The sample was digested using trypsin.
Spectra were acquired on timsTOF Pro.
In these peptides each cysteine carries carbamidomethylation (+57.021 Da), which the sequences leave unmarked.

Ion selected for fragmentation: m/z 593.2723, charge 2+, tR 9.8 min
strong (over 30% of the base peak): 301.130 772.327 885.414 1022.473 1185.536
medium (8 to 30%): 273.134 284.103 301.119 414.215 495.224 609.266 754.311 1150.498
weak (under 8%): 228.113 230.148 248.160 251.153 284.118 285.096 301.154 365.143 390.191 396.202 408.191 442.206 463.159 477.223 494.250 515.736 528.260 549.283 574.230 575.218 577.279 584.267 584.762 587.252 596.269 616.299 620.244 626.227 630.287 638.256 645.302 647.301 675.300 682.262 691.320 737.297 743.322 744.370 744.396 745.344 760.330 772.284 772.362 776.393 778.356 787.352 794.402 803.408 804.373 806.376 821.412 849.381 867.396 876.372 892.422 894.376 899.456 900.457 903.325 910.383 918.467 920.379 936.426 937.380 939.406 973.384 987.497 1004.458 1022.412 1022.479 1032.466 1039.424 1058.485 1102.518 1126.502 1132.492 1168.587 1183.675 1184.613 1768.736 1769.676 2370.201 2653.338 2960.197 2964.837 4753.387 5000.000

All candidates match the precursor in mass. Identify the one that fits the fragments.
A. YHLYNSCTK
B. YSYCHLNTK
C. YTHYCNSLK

A fits best.

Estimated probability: 99%
Peak labels:
230.148	y2-H2O
248.160	y2
273.134	a2
301.130	b2
365.143	int(YNS)
396.202	b3-H2O
408.191	y3
414.215	b3
463.159	int(NSCT)
495.224	y4
528.260	int(HLYN)
549.283	a4
577.279	b4
584.267	precursor-H2O^2
584.762	precursor-NH3^2
609.266	y5
691.320	b5
772.327	y6
778.356	b6
867.396	y7-H2O
885.414	y7
920.379	b7-H2O
1004.458	y8-H2O
1022.412	b8-NH3
1022.473	y8
1039.424	b8
1185.536	precursor